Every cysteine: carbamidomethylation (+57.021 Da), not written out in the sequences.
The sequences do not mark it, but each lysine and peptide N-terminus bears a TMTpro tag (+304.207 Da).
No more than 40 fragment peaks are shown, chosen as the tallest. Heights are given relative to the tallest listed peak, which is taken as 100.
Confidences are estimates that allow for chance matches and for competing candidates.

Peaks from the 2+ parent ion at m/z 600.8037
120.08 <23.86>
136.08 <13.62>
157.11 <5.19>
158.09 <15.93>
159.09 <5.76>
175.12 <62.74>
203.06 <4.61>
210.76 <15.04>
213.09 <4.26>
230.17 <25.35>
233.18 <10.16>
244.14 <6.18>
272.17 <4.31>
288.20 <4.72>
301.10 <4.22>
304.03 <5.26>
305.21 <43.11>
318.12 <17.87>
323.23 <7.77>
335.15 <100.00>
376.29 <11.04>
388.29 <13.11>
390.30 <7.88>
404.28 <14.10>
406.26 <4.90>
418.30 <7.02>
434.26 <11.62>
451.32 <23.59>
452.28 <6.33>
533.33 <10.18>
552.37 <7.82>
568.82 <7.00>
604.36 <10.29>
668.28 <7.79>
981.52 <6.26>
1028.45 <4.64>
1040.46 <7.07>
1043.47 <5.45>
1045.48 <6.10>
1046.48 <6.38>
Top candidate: VEAFDCR 0.98
Theoretical neutral mass: 1199.5929 Da; Protein's organism: Rattus norvegicus; Measured neutral mass: 1199.593 Da; Residues the ladder does not order: F4-D5
Peak annotations: 175.12 = y1 +R, 335.15 = y2 +C, 668.28 = y5 +AFD, 404.28 = b1 +V, 533.33 = b2 +E, 604.36 = b3 +A, 157.11 = y1-H2O, 158.09 = y1-NH3, 318.12 = y2-NH3, 376.29 = a1, 120.08 = F immonium, 305.21 = tag ion

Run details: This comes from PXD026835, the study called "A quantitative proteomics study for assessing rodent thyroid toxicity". The sample derives from Rattus norvegicus. Conditions of this sample: strain: Wistar (RjHan:WI), male; material: liver; fraction: 2. Enzymatic digestion was performed using trypsin. The instrument in this experiment was Q Exactive HF; ions were fragmented by HCD.